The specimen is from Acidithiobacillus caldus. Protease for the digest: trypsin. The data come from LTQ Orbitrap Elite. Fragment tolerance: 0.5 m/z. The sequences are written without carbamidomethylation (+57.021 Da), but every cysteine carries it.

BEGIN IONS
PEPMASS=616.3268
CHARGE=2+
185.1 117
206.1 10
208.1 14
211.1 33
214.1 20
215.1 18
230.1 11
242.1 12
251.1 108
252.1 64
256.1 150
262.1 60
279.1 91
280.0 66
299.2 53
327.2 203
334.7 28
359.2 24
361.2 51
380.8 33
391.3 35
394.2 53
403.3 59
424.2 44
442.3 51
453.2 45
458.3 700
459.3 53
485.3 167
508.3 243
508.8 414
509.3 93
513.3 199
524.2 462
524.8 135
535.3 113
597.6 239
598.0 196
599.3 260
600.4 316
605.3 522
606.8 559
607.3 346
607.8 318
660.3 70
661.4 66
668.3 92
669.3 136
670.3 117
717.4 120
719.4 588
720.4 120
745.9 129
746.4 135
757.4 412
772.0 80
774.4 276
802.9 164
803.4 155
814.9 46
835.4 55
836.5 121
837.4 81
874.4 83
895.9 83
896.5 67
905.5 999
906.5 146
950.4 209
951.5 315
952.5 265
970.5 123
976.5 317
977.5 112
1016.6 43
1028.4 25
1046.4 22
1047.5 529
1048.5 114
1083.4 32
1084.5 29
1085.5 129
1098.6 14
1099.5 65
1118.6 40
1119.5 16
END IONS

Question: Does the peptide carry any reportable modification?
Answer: No, none.

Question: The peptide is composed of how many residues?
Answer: 11 residues long.

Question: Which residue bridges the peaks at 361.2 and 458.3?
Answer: The gap amounts to 97.1; the matching residue is proline (P) at residue mass 97.1.

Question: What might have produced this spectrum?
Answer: LAAAWNFPVDK (prob. 0.99)

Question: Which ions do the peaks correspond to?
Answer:
185.1 → b2
256.1 → b3
262.1 → y2
299.2 → a4
327.2 → b4
361.2 → y3
453.2 → y7 2+
458.3 → y4
459.3 → y4 isotope
485.3 → a5
513.3 → b5
524.2 → y9 2+
599.3 → a6
605.3 → y5
606.8 → p-H2O 2+
719.4 → y6
720.4 → y6 isotope
746.4 → a7
757.4 → b7-NH3
774.4 → b7
905.5 → y7
906.5 → y7 isotope
970.5 → b9
976.5 → y8
977.5 → y8 isotope
1047.5 → y9
1048.5 → y9 isotope
1085.5 → b10
1118.6 → y10
1119.5 → y10 isotope